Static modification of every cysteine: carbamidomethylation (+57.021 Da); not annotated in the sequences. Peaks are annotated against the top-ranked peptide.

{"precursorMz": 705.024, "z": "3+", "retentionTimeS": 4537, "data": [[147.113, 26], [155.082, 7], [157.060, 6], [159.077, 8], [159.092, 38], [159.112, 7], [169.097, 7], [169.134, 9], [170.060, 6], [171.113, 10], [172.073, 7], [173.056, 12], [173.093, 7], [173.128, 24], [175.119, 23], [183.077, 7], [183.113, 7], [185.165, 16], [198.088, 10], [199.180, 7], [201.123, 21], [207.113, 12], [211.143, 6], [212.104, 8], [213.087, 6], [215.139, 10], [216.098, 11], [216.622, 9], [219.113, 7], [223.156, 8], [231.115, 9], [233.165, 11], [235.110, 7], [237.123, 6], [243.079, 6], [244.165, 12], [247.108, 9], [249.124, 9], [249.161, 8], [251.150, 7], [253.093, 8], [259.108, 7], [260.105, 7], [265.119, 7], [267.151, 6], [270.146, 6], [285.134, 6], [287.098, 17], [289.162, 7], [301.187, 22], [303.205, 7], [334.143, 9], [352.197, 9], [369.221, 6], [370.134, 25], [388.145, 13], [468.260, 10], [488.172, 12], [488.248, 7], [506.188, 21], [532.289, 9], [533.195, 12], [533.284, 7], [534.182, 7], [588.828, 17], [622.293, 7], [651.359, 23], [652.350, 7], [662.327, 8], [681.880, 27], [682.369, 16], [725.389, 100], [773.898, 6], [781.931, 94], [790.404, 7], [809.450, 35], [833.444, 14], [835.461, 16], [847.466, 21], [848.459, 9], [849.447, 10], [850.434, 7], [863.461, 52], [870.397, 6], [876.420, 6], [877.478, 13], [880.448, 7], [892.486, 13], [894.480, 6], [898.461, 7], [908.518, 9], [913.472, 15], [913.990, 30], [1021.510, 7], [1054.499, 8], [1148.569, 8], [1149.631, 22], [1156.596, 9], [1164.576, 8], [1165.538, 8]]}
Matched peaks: y1 +R = 175.119 | y3 +PP = 369.221 | y6 +PGQ = 651.359 | y8^2+ +QR = 468.260 | y9^2+ +Q = 532.289 | y10^2+ +L = 588.828 | y11^2+ +W = 681.880 | y12^2+ +S = 725.389 | y13^2+ +L = 781.931 | y14^2+ +Y = 863.461 | y15^2+ +T = 913.990 | b2 +DG = 173.056 | b3 +N = 287.098 | b4 +T = 388.145 | y3-NH3 = 352.197 | b4-H2O = 370.134 | b5-H2O = 533.195 | b5-NH3 = 534.182 | a3 = 259.108 | W immonium = 159.092
Peptide candidates:
* DGNTYLSWLQQRPGQPPR (99%)
Modified residues: none; Chemical formula: C93H141N29O28; Monoisotopic mass: 2112.0501 Da; Backbone bonds with an ion: 12 of 17; Observed mass: 2112.050 Da; Specificity: one end was not made by the enzyme

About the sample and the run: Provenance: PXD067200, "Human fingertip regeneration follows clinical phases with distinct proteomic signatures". The sample was prepared from Homo sapiens. The sample: material: wound fluid; clinical group: fingertip amputation wound; treatment: silicone finger cap. The proteins had been digested by trypsin. Mass spectrometer used: Q Exactive HF.